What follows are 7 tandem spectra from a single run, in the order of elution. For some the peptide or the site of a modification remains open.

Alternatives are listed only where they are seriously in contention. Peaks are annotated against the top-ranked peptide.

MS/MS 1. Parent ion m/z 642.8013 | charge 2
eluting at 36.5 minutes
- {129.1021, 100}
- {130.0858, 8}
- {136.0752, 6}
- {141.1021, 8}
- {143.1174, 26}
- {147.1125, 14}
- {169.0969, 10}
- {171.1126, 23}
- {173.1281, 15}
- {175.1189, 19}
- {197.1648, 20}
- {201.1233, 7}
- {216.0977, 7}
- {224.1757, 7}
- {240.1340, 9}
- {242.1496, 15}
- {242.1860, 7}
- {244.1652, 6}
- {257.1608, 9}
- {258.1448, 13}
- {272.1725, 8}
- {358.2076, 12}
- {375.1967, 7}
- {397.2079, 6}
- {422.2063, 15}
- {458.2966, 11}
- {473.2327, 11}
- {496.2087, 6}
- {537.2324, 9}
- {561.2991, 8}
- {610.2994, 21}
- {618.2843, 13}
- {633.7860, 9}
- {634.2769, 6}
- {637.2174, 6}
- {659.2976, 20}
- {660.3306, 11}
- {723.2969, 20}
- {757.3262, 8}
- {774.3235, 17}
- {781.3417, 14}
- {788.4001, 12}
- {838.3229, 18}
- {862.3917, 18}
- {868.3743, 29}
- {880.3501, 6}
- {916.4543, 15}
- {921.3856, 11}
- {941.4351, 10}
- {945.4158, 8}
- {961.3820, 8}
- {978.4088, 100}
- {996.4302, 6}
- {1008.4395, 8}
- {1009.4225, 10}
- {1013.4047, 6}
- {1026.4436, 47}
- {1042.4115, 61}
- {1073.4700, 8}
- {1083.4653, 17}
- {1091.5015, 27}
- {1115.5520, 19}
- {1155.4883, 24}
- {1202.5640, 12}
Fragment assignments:
ion	m/z
y1 +K	147.1125
y3 +M[+15.9949]Q	422.2063
y4 +D	537.2324
y6 +GE	723.2969
y7 +D	838.3229
y9 +GF	1042.4115
y10 +I	1155.4883
b2 +KI	242.1860
b5 +GFD	561.2991
b8 +GED	862.3917
b9 +M[+15.9949]	1009.4225
y1-H2O	129.1021
y1-NH3	130.0858
y2-H2O	257.1608
y2-NH3	258.1448
y3-CH4SO	358.2076
y4-CH4SO	473.2327
y6-CH4SO	659.2976
y7-CH4SO	774.3235
y9-CH4SO	978.4088
y10-CH4SO	1091.5015
b2-H2O	224.1757
b9-H2O++	496.2087
parent-CH4SO++	610.2994
parent-NH3++	633.7860
Call: KIGFDGEDM[+15.9949]QK isolated at M+1
Certainty: confident, 99%
Calculated mass: 1282.5864 Da; Explained intensity: 54%

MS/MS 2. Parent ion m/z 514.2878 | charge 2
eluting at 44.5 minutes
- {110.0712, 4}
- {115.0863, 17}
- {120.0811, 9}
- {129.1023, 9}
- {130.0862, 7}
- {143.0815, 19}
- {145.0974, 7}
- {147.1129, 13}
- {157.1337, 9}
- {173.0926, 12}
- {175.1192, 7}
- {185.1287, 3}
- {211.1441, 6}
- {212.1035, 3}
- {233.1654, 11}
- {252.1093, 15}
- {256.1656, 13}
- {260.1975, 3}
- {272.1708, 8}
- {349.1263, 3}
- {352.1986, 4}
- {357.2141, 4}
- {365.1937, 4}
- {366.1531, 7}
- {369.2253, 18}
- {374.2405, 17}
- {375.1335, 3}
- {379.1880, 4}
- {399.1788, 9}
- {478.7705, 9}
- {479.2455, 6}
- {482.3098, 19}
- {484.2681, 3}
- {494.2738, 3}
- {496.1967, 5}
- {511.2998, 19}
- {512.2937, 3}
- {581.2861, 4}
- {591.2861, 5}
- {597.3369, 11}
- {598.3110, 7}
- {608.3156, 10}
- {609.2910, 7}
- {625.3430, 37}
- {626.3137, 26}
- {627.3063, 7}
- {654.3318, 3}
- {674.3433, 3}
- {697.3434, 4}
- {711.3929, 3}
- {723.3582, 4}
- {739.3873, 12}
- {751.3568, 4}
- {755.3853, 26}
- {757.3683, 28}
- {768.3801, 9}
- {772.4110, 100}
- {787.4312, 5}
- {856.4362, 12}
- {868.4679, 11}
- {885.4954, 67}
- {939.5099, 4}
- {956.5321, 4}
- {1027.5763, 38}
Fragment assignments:
ion	m/z
y1 +K	147.1129
y2 +I	260.1975
y3 +N	374.2405
y4 +H	511.2998
y5 +N	625.3430
y6 +F	772.4110
y7 +L	885.4954
y8 +A	956.5321
y8++	478.7705
b2 +AA	143.0815
b3 +L	256.1656
b6 +FNH	654.3318
b7 +N	768.3801
y1-H2O	129.1023
y1-NH3	130.0862
y3-NH3	357.2141
y4-NH3	494.2738
y5-NH3	608.3156
y6-NH3	755.3853
y7-NH3	868.4679
y8-NH3	939.5099
b7-NH3	751.3568
a2	115.0863
parent	1027.5763
AL-CO internal	157.1337
AL internal	185.1287
NH internal	252.1093
HNI internal	365.1937
NHN internal	366.1531
FNH internal	399.1788
immonium H	110.0712
immonium F	120.0811
Call: AALFNHNIK
Certainty: confident, 99%
Calculated mass: 1026.5611 Da; Explained intensity: 66%

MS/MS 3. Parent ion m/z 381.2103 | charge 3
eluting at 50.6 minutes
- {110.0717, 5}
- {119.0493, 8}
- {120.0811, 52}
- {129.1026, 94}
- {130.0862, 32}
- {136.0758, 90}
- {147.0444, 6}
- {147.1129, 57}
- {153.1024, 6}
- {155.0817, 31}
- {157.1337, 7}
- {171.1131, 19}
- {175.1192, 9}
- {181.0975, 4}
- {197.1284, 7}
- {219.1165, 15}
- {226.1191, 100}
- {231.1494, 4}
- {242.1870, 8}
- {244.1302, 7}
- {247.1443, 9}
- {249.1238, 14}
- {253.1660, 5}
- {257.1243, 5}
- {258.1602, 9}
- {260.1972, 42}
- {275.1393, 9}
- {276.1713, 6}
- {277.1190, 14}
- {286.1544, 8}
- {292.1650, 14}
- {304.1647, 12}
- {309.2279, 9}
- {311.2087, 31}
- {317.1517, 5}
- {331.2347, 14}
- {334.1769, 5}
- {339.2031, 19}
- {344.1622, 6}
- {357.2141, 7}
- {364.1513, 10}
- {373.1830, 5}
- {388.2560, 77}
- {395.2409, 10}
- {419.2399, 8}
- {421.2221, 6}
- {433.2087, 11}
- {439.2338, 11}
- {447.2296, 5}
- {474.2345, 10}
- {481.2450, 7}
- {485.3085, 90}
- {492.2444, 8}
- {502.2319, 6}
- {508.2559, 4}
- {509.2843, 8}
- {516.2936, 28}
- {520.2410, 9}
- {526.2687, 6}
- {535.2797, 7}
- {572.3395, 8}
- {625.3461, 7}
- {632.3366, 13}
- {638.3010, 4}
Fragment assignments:
ion	m/z
y1 +K	147.1129
y2 +L	260.1972
y3 +A	331.2347
y4 +G	388.2560
y5 +P	485.3085
y6 +S	572.3395
b2 +YK	292.1650
b3 +F	439.2338
y1-H2O	129.1026
y1-NH3	130.0862
y2-H2O	242.1870
b2-NH3	275.1393
b3-H2O	421.2221
PG internal	155.0817
PGA internal	226.1191
FE-CO internal	249.1238
KF internal	276.1713
FE internal	277.1190
PGAL internal	339.2031
FES internal	364.1513
KFES internal	492.2444
immonium F	120.0811
immonium Y	136.0758
Call: YKFESPGALK isolated at M+2
Certainty: confident, 99%
Calculated mass: 1138.6023 Da; Explained intensity: 69%

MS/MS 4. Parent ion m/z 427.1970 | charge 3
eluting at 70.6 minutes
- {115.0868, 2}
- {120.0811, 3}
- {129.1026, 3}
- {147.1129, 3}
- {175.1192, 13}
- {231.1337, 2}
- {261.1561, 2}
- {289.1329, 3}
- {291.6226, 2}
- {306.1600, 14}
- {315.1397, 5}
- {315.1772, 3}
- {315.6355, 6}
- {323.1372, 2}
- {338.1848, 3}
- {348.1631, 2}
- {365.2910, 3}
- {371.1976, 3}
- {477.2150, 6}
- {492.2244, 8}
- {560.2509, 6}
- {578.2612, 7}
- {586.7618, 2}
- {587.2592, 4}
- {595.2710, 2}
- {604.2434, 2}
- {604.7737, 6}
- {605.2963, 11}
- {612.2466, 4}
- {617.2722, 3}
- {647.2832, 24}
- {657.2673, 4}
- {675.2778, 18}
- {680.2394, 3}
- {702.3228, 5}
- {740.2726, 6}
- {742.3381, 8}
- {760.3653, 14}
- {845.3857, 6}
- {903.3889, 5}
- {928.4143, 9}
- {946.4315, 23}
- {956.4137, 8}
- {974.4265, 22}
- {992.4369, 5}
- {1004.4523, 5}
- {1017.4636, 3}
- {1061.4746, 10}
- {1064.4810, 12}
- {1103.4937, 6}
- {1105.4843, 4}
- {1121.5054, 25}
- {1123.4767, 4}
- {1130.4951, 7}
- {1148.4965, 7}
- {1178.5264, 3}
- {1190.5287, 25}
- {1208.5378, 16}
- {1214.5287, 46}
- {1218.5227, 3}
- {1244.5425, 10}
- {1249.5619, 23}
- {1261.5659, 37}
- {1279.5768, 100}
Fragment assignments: nothing assigned
Call: unknown

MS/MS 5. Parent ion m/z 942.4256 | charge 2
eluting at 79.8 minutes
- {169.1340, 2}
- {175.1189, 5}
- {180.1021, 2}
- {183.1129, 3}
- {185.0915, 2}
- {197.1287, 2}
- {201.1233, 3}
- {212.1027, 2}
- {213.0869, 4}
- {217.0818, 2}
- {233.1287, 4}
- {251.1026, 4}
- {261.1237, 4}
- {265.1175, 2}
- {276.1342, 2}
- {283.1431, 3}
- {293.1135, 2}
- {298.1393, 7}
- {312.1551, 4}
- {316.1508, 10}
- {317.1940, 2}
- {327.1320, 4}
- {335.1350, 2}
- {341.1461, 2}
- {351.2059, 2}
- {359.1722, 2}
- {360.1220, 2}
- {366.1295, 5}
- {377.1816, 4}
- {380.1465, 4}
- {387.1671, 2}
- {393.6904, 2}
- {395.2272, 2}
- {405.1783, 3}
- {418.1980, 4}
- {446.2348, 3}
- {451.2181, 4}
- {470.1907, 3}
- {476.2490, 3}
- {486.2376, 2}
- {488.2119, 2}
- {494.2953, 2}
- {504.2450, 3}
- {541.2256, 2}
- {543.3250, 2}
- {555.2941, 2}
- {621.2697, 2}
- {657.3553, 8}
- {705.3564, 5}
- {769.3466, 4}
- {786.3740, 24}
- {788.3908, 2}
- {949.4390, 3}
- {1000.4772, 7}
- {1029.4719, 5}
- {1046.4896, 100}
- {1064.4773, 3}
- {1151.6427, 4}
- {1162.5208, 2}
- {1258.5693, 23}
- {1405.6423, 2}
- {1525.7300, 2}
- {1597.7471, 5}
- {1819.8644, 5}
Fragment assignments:
ion	m/z
y1 +R	175.1189
y3 +AA	317.1940
y4 +E	446.2348
y7 +PNE	786.3740
y8 +Y	949.4390
y9 +P	1046.4896
y11 +PN[+0.9840]	1258.5693
y12 +F	1405.6423
b2 +LS	201.1233
b3 +D	316.1508
y7-NH3	769.3466
y9-NH3	1029.4719
y11-NH3++	621.2697
b2-H2O	183.1129
b3-H2O	298.1393
PN[+0.9840]-CO internal	185.0915
PN internal	212.1027
PN[+0.9840] internal	213.0869
PY-CO internal	233.1287
PY internal	261.1237
PNE internal	341.1461
SDY internal	366.1295
PNEE internal	470.1907
PNEEA internal	541.2256
Call: LSDYFPN[+0.9840]PYPNEEAAR
Certainty: confident, 99%
Calculated mass: 1882.8374 Da; Explained intensity: 66%

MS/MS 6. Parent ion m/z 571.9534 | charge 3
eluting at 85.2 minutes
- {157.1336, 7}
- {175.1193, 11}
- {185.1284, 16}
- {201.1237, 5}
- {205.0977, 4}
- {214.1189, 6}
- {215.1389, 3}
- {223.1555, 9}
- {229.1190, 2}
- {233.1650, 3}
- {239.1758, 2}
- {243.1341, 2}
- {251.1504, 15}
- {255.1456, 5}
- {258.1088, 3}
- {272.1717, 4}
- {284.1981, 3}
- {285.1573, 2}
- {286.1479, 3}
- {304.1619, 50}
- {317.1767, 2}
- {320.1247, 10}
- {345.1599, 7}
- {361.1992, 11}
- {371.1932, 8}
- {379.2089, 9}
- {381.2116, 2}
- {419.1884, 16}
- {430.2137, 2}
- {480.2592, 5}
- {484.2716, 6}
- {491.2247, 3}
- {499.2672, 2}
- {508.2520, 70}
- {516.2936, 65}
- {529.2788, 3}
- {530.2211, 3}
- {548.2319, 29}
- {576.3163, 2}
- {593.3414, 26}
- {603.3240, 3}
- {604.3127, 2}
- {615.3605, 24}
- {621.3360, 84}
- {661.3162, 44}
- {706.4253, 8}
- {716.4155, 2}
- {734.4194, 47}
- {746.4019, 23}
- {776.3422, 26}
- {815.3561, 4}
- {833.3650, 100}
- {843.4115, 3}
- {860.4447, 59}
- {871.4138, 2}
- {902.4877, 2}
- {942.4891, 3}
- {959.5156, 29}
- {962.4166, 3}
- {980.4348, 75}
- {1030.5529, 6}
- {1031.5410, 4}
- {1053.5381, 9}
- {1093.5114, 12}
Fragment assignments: nothing assigned
Call: none found

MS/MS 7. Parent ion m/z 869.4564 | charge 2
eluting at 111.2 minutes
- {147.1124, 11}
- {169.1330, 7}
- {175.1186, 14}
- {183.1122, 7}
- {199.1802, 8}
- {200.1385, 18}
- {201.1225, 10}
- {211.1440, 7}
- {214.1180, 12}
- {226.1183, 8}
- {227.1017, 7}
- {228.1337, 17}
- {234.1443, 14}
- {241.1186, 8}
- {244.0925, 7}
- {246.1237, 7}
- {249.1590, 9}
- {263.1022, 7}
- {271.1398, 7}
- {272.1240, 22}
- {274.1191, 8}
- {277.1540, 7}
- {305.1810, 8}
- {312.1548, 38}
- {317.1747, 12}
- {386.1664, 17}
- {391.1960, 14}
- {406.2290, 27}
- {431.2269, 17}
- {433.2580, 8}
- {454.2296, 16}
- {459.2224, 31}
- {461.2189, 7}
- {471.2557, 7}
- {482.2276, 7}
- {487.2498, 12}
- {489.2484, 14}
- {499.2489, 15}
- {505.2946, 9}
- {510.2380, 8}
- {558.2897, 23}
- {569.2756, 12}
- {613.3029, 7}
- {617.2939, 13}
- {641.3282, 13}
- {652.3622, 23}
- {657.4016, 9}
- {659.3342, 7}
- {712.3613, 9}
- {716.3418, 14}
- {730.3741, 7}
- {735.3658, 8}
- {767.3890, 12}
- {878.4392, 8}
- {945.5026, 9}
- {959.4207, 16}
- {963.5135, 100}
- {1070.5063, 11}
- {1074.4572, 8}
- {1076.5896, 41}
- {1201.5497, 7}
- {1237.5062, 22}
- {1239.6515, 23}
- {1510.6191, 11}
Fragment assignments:
ion	m/z
y1 +K	147.1124
y2 +S	234.1443
y3 +A	305.1810
y4 +T	406.2290
y5 +V	505.2946
y6 +F	652.3622
y7 +D	767.3890
y9 +PV	963.5135
y10 +L	1076.5896
y11 +Y	1239.6515
b3 +N[+0.9840]GV	272.1240
b4 +N	386.1664
b5 +L	499.2489
y9-H2O	945.5026
b5-NH3	482.2276
a5	471.2557
GVN internal	271.1398
PVD internal	312.1548
NLY internal	391.1960
PVDF internal	459.2224
PVDFV internal	558.2897
PVDFVT internal	659.3342
Call: N[+0.9840]GVNLYLPVDFVTASK
Certainty: fairly confident, 90%
Alternative assignments: NGVN[+0.9840]LYLPVDFVTASK [doubtful, 5%]
The site of the modification is ambiguous.
Calculated mass: 1736.8985 Da; Explained intensity: 51%

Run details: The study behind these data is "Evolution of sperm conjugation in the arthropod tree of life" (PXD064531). The sample: organism: Cuerna striata; material: spermatostyles (pooled from several males); extract: SDS-PAGE gel slice, in-gel tryptic digest; fraction: gel slice 2. Digestion was done with trypsin. Note that the instrument was Orbitrap Fusion Lumos.